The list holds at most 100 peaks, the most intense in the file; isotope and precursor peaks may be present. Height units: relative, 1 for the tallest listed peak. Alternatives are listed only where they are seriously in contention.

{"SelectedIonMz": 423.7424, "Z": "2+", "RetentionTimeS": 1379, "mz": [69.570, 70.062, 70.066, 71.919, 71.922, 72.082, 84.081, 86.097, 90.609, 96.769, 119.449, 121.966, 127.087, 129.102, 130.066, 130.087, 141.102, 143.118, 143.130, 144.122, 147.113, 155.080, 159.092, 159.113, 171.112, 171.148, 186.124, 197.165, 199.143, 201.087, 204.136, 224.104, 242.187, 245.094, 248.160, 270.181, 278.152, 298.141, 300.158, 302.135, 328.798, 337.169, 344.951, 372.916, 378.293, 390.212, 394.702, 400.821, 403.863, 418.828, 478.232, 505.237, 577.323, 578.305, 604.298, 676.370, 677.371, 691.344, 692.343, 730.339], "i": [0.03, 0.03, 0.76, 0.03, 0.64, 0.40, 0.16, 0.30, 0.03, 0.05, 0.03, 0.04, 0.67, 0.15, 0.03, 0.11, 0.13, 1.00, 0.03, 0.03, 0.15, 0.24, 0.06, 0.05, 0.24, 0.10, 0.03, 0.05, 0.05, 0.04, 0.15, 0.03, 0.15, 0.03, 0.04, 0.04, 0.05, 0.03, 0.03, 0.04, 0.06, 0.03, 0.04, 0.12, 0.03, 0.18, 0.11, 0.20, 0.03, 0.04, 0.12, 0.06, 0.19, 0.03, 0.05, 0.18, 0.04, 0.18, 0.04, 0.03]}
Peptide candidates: {"AVVVAEMK": 0.95}
Modifications: none | Elemental formula: C37H67N9O11S | Calculated mass: 845.4681 Da | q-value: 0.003 | Protein: Argininosuccinate lyase (Asl, P20673) | Protein positions: 394-401 | Species: Rattus norvegicus | Observed mass: 845.470 Da | Stretches of unproven order: A1-V2, A5-E6
Peak annotations:
mz,ion
72.082,immonium V
84.081,immonium K-NH3
129.102,y1-H2O
130.087,y1-NH3
143.118,a2
144.122,a2 isotope
147.113,y1
171.112,b2
242.187,a3
270.181,b3
278.152,y2
478.232,y4
676.370,y6
677.371,y6 isotope

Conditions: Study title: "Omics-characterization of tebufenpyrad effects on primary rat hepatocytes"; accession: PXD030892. This sample is of Rattus norvegicus origin. Conditions of this sample: treatment: vehicle (DMSO); dose: 0 µM (1% DMSO); time: 24 h. Protein cleavage by trypsin. The instrument was Q Exactive.